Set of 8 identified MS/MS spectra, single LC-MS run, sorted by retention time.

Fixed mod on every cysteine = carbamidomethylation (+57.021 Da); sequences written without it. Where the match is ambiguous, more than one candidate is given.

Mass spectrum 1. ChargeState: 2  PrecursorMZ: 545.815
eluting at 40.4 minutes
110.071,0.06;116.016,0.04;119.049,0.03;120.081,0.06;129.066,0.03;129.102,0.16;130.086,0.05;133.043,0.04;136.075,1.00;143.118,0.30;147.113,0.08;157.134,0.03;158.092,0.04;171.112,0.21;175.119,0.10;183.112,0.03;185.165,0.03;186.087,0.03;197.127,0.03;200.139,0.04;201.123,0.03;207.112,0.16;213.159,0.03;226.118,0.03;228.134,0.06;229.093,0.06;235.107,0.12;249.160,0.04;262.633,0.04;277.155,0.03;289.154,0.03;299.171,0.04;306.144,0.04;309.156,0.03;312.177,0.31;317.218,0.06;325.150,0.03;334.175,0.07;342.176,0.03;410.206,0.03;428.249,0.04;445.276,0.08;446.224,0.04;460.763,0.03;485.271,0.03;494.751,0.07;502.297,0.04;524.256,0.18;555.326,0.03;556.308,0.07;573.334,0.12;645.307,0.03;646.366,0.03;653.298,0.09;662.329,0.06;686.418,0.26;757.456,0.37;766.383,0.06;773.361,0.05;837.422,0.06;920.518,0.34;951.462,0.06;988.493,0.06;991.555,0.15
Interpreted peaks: y1 +K (147.113) | y3 +GL (317.218) | y4 +Q (445.276) | y5 +Q (573.334) | y6 +L (686.418) | y7 +A (757.456) | y8 +Y (920.518) | y8^2 (460.763) | y9 +A (991.555) | b2 +VA (171.112) | b3 +Y (334.175) | y1-H2O (129.102) | y1-NH3 (130.086) | y4-NH3 (428.249) | y5-NH3 (556.308) | a2 (143.118) | internal QG-CO (158.092) | internal QG (186.087) | internal AY-CO (207.112) | internal AY (235.107) | internal QGL (299.171) | internal AYA (306.144) | Imm-Y (136.075)
Candidate peptides:
* VAYALQQGLK | 0.99
Modified residues: none
Explained intensity: 64%
Precursor neutral mass: 1089.615 Da

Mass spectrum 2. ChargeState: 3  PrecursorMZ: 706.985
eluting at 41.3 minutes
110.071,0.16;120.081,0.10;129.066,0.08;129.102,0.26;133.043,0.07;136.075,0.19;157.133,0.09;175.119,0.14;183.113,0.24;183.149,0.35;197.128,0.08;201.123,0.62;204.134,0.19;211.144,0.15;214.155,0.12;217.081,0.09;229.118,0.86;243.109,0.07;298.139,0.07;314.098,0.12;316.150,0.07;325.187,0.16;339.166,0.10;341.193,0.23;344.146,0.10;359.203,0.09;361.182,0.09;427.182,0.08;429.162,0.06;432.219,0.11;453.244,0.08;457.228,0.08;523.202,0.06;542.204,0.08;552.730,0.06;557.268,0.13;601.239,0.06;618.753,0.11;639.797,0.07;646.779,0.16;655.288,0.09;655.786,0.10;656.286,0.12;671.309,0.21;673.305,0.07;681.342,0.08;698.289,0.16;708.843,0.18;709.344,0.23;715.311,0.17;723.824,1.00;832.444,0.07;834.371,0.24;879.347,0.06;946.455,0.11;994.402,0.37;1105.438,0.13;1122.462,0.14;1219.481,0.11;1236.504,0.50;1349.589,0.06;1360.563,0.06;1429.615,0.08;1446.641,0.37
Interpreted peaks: y2 +GK (204.134) | y3 +H (341.193) | y5 +SE (557.268) | y6 +N (671.309) | y7 +Y (834.371) | y8 +C (994.402) | y9 +Q (1122.462) | y10 +N (1236.504) | y10^2 (618.753) | y11 +I (1349.589) | y12 +P (1446.641) | y12^2 (723.824) | b2 +LD (229.118) | b4 +LD (457.228) | b6 +SE (673.305) | y1-H2O (129.102) | y9-NH3 (1105.438) | y9-H2O^2 (552.730) | y10-NH3 (1219.481) | y12-NH3 (1429.615) | y12-NH3^2 (715.311) | b6-H2O (655.288) | a2 (201.123) | internal PI-CO (183.149) | internal PI (211.144) | internal SE (217.081) | internal NQ (243.109) | internal LDS-H2O (298.139) | internal LDS (316.150) | internal PIN (325.187) | internal DLD (344.146) | internal DSEP (429.162) | internal PINQ (453.244) | Imm-H (110.071) | Imm-C(cam) (133.043) | Imm-Y (136.075)
Candidate peptides:
* LDLDSEPINQCYNSEHGK | 0.99
Modified residues: only the fixed ones
Explained intensity: 72%
Precursor neutral mass: 2117.933 Da

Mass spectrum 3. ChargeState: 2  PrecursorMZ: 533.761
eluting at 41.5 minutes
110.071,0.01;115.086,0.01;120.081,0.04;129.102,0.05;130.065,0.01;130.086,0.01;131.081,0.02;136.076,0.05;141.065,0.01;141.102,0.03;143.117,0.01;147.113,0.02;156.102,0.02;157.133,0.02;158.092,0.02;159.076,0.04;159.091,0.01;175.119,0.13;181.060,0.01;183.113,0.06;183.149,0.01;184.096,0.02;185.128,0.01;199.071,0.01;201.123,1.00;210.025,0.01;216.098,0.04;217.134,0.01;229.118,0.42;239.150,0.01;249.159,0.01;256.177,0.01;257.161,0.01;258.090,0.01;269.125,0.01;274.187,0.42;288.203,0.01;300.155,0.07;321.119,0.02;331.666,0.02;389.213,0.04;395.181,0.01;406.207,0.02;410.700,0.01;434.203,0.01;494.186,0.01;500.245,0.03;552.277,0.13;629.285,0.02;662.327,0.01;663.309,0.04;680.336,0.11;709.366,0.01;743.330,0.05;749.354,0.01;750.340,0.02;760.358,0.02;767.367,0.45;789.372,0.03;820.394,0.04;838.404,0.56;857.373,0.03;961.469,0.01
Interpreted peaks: y1 +R (175.119) | y2 +V (274.187) | y3 +D (389.213) | y4 +Y (552.277) | y5 +Q (680.336) | y6 +S (767.367) | y7 +A (838.404) | b2 +DL (229.118) | b3 +A (300.155) | y1-NH3 (158.092) | y2-H2O (256.177) | y2-NH3 (257.161) | y5-H2O (662.327) | y5-NH3 (663.309) | y5-H2O^2 (331.666) | y6-H2O (749.354) | y6-NH3 (750.340) | y7-H2O (820.394) | y7-H2O^2 (410.700) | a2 (201.123) | internal AS-CO (131.081) | internal AS-H2O (141.065) | internal LA-CO (157.133) | internal AS (159.076) | internal LA (185.128) | internal SQ (216.098) | internal SQYD (494.186) | Imm-Y (136.076)
Candidate peptides:
* DLASQYDVR | 0.99
Modified residues: none
Explained intensity: 84%
Precursor neutral mass: 1065.507 Da

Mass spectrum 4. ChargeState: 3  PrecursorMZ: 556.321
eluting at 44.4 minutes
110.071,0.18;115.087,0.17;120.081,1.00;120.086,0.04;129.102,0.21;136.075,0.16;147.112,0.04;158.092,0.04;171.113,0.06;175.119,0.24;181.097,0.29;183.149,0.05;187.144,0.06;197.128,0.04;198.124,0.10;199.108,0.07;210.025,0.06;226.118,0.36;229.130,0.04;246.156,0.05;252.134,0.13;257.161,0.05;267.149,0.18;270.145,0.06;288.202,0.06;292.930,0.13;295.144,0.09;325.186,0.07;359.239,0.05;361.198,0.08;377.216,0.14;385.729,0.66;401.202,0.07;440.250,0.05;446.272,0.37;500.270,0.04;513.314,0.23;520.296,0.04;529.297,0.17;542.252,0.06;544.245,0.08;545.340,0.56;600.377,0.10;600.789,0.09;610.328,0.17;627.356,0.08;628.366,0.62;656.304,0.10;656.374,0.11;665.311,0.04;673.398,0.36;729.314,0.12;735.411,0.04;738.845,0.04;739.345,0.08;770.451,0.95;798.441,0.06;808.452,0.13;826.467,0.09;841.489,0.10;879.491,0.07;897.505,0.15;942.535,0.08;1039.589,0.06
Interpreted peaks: y1 +R (175.119) | y2 +A (246.156) | y3 +L (359.239) | y4 +S (446.272) | y5 +V (545.340) | y6 +Q (673.398) | y7 +P (770.451) | y7^2 (385.729) | y8 +A (841.489) | y9 +T (942.535) | y10 +P (1039.589) | y10^2 (520.296) | b5 (529.297) | b6 +V (628.366) | b8 +PT (826.467) | b9 +A (897.505) | y1-NH3 (158.092) | y2-NH3 (229.130) | y6-NH3 (656.374) | y7-NH3^2 (377.216) | b2-H2O (198.124) | b2-NH3 (199.108) | b4-H2O (440.250) | b8-H2O (808.452) | b9-H2O (879.491) | internal AV (171.113) | internal VP (197.128) | internal PQ (226.118) | internal PTA-H2O (252.134) | internal PTA (270.145) | internal PQV (325.186) | internal SELA (401.202)
Candidate peptides:
* KSELAVPTAPQVSLAR | 0.99
Modified residues: none
Explained intensity: 59%
Precursor neutral mass: 1665.941 Da

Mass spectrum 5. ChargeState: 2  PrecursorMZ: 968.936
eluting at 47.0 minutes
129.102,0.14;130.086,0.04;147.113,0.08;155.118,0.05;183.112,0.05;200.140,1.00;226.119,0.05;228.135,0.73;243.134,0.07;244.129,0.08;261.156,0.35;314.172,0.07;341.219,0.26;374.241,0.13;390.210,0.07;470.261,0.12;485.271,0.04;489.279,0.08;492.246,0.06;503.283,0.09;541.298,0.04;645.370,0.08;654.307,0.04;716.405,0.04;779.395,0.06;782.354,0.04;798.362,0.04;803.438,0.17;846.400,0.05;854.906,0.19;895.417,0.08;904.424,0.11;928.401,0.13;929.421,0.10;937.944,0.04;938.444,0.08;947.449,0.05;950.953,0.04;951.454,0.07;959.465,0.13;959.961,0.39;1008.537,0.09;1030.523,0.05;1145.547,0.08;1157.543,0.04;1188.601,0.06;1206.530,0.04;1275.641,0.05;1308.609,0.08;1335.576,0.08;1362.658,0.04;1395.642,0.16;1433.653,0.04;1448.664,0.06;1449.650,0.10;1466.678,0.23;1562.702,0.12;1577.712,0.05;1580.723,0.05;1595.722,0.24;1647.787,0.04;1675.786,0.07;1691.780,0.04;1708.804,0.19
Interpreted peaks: y3 +QSR (390.210) | y4 +V (489.279) | y6 +GV (645.370) | y7 +A (716.405) | y8 +S (803.438) | y12 (1188.601) | y13 +S (1275.641) | y14 +S (1362.658)
Candidate peptides:
* [Acetyl]-MEGTNSSGDNVSAGVVQSR | 0.90
Modified residues: acetylation on the N-terminus
Explained intensity: 8%
Precursor neutral mass: 1935.857 Da

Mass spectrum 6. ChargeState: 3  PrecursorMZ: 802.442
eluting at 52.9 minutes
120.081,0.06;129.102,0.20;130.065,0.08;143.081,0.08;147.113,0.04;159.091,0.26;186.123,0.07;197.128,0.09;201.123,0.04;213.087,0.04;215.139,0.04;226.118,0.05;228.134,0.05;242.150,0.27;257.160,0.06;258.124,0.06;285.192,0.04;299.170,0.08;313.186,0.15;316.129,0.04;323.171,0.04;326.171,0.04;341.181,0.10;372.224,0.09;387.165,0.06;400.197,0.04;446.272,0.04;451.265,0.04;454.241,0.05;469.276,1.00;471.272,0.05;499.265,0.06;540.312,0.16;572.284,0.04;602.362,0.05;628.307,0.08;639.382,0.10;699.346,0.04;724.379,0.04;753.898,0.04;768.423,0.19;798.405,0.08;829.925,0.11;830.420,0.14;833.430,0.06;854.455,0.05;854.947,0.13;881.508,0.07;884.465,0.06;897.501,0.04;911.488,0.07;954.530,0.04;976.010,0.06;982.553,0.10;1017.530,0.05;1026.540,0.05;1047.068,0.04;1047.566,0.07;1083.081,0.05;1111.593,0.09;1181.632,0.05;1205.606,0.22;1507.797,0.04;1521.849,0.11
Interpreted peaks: y1 +K (147.113) | y3 +PQ (372.224) | y4 +P (469.276) | y5 +A (540.312) | y6 +V (639.382) | y7 +E (768.423) | y8 +I (881.508) | y9 +T (982.553) | y10 +E (1111.593) | y14 (1521.849) | y19^2 (1047.068) | b2 +AA (143.081) | b3 +V (242.150) | b4 +A (313.186) | b5 +W (499.265) | b6 +E (628.307) | b7 +A (699.346) | b9 +GK (884.465) | b12 +PLS (1181.632) | y1-H2O (129.102) | y2-H2O (257.160) | y4-H2O (451.265) | b15-H2O^2 (753.898) | a4 (285.192) | a5 (471.272) | internal GK (186.123) | internal TI-H2O (197.128) | internal LS (201.123) | internal TI (215.139) | internal PQ (226.118) | internal AW (258.124) | internal WE (316.129) | internal PPQ (323.171) | internal AWE (387.165) | Imm-W (159.091) | y19^2 M+1 (1047.566)
Candidate peptides:
* AAVAWEAGKPLSIETIEVAPPQK | 0.99
Modified residues: none
Explained intensity: 68%
Precursor neutral mass: 2404.304 Da

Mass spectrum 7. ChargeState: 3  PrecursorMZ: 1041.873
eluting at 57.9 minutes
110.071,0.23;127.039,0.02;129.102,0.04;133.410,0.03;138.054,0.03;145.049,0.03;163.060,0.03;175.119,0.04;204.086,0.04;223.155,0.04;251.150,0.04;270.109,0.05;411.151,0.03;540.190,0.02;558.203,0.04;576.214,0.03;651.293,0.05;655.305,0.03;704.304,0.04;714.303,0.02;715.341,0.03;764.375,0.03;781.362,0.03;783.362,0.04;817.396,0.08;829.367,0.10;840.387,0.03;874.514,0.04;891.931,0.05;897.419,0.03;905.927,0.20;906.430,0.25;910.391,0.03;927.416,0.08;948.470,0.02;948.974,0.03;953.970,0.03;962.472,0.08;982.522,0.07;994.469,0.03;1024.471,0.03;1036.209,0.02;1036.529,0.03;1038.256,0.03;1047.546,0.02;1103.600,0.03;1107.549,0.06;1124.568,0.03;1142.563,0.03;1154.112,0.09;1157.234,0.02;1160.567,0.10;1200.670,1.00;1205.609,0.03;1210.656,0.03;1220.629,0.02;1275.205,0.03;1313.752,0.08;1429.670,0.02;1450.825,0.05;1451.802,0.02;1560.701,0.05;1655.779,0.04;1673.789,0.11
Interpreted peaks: y1 +R (175.119) | y7 (874.514) | y11 (1200.670) | y12 +I (1313.752) | y13 +H (1450.825) | y18^2 (982.522) | y21^2 +TLE (1154.112) | y22^2 +I (1210.656) | b5 (576.214) | b6 +K (704.304) | b7 +I (817.396) | b10 +TLE (1160.567) | b13 +PGD (1429.670) | b13^2 (715.341) | b14 +M (1560.701) | b15 +I (1673.789) | b16^2 +H (905.927) | b17^2 +I (962.472) | b5-H2O (558.203) | b10-H2O (1142.563) | b15-H2O (1655.779) | b16-NH3^2 (897.419) | b17-NH3^2 (953.970) | p-NH3^3 (1036.209) | internal IH-CO (223.155) | internal IH (251.150) | internal PGD (270.109) | internal PGDMIH (651.293) | Imm-H (110.071) | b16^2 M+1 (906.430)
Candidate peptides:
* ESETEKITLEPGDMIHIPAGTPLYIVNR | 0.90
Modified residues: none
Explained intensity: 72%
Precursor neutral mass: 3122.597 Da

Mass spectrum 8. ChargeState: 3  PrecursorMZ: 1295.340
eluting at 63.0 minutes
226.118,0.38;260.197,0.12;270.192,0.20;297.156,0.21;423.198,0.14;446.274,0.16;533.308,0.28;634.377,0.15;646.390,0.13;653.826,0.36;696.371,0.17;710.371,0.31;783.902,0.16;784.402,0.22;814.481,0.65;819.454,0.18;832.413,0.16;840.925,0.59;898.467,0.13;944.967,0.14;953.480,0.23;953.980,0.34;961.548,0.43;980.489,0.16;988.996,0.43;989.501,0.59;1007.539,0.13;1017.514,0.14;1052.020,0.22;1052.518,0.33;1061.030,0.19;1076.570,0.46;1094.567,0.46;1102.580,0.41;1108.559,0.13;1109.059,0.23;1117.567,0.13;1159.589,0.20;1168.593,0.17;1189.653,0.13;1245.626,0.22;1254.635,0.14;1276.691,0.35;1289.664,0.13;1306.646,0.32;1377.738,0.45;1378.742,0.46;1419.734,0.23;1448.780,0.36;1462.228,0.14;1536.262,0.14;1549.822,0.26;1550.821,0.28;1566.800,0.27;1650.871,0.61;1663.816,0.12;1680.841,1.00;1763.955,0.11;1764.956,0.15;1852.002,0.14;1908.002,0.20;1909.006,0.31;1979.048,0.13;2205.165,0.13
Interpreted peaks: y2 +LK (260.197) | y3 +W (446.274) | y4 +S (533.308) | y5 +L (646.390) | y7 +PA (814.481) | y8 +F (961.548) | y9 +D (1076.570) | y10 +L (1189.653) | y11 +S (1276.691) | y12 +T (1377.738) | y13 +A (1448.780) | y14 +T (1549.822) | y15 +T (1650.871) | y16 +I (1763.955) | y18 +GS (1908.002) | y19 +A (1979.048) | y21^2 +PQ (1102.580) | b2 +LR (270.192) | b5 +HNI (634.377) | b7 +GQ (819.454) | b9 +TS (1007.539) | b10 +S (1094.567) | b12 +PD (1306.646) | b12^2 (653.826) | b13 +I (1419.734) | b13^2 (710.371) | b14 +F (1566.800) | b14^2 (783.902) | b15 +N (1680.841) | b15^2 (840.925) | b17^2 +PQ (953.480) | b18^2 +A (988.996) | b19^2 +G (1017.514) | b20^2 +S (1061.030) | b21^2 +I (1117.567) | b28^2 (1462.228) | b15-NH3 (1663.816) | b15-NH3^2 (832.413) | b17-NH3^2 (944.967) | b18-NH3^2 (980.489) | b20-H2O^2 (1052.020) | b20-NH3^2 (1052.518) | b21-H2O^2 (1108.559) | b21-NH3^2 (1109.059) | b24-NH3^2 (1245.626) | internal PQ (226.118) | internal PQA (297.156) | b14^2 M+1 (784.402) | b17^2 M+1 (953.980) | b18^2 M+1 (989.501) | y12 M+1 (1378.742) | y14 M+1 (1550.821) | y16 M+1 (1764.956) | y18 M+1 (1909.006)
Candidate peptides:
* LRHNIGQTSSPDIFNPQAGSITTATSLDFPALSWLK | 0.99
Modified residues: none
Explained intensity: 91%
Precursor neutral mass: 3882.998 Da

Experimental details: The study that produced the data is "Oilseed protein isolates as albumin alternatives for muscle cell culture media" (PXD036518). Alkaline extraction (pH 12.5), acid precipitation (pH 4.5), resolubilization at pH 7.2, 3 kDa ultrafiltration; DTT/IAA, S-trap trypsin digestion; nanoLC C18 100-min gradient, Orbitrap Exploris 480 DDA. Conditions of this sample: organism: Glycine max; material: soybean protein isolate; extract: alkaline extraction, acid precipitation, soluble at pH 7.2, ultrafiltration 3 kDa. Proteins were cut into peptides with trypsin. For these measurements the instrument was Orbitrap Exploris 480 and fragmentation was done by HCD.